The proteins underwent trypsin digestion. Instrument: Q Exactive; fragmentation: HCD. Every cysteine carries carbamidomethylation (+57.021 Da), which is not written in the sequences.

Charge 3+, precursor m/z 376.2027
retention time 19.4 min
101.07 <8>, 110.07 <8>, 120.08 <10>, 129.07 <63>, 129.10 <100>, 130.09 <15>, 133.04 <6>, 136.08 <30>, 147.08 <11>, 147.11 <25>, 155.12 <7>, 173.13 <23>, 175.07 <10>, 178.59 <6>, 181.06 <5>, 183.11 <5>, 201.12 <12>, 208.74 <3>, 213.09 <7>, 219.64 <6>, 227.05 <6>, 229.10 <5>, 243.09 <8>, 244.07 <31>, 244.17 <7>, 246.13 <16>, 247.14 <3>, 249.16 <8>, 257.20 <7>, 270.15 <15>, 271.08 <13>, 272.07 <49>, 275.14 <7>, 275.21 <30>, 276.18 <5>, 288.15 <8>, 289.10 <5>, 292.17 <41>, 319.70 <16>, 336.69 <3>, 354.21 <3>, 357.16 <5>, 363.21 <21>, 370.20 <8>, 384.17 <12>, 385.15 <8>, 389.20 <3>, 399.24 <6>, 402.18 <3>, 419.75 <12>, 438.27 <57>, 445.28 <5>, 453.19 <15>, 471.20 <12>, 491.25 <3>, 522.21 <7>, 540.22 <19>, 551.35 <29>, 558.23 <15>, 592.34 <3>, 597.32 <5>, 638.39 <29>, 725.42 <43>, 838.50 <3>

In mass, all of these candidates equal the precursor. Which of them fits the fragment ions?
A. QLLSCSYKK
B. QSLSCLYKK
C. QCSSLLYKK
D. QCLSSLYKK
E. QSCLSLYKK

D. Matched b and y ion counts: 4 for A, 6 for B, 9 for C, 14 for D and 8 for E.

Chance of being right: 99%
What each peak is:
ion	m/z
y_1	147.11
y_2	275.21
y_3	438.27
y_3²⁺	219.64
y_4	551.35
y_4²⁺	276.18
y_5	638.39
y_5²⁺	319.70
y_6	725.42
y_6²⁺	363.21
y_7	838.50
y_7²⁺	419.75
b_2	289.10
b_3	402.18
y_1-H2O	129.10
y_1-NH3	130.09
y_2-H2O	257.20
y_6-H2O²⁺	354.21
y_8-NH3²⁺	491.25
b_2-H2O	271.08
b_2-NH3	272.07
b_3-H2O	384.17
b_3-NH3	385.15
b_4-H2O	471.20
b_5-H2O	558.23
a_1	101.07
prec-H2O³⁺	370.20
SS-CO internal	147.08
LS-CO internal	173.13
SS internal	175.07
LS-H2O internal	183.11
LS internal	201.12
LSS-H2O internal	270.15
LSS internal	288.15
YK internal	292.17
immonium C(cam)	133.04
immonium Y	136.08